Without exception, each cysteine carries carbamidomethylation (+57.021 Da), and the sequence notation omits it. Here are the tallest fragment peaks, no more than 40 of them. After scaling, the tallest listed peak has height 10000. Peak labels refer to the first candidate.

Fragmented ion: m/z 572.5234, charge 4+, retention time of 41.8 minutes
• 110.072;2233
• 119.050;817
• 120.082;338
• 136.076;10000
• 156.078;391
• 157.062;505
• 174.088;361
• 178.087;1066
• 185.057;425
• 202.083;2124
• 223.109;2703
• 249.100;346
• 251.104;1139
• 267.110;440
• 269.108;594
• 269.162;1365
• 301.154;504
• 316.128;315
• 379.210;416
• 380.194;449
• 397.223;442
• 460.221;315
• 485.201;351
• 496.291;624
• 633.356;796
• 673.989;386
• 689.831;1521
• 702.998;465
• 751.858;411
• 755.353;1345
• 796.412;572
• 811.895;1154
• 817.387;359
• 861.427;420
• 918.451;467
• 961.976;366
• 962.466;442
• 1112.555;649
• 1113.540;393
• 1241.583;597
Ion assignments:
110.072  immonium H
136.076  immonium Y
174.088  int SN-CO
202.083  int SN
223.109  a2
249.100  int HE-H2O
251.104  b2
267.110  int HE
269.108  int MH
269.162  y2
301.154  int SNV
316.128  int NSN
379.210  y3-H2O
380.194  y3-NH3
397.223  y3
460.221  y11+++
496.291  y4
633.356  y5
689.831  y11++
755.353  y12++
796.412  y6
811.895  y13++
861.427  y14++
918.451  y15++
961.976  y16++
1112.555  y9
Peptide matches:
#1 YSNSNVIMHETSQYHVQHL: 99%
PTMs: none
Matched intensity: 82%
Protein: Epidermal growth factor receptor kinase substrate 8-like protein 2 (EPS8L2, Q9H6S3)
Residues: 39-57
Measured neutral mass: 2286.064 Da
Order not shown by the fragments: Y1-S2, H9-E10, T11-Q13, H18-L19

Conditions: Species of origin: Homo sapiens. Peptides were fragmented with HCD.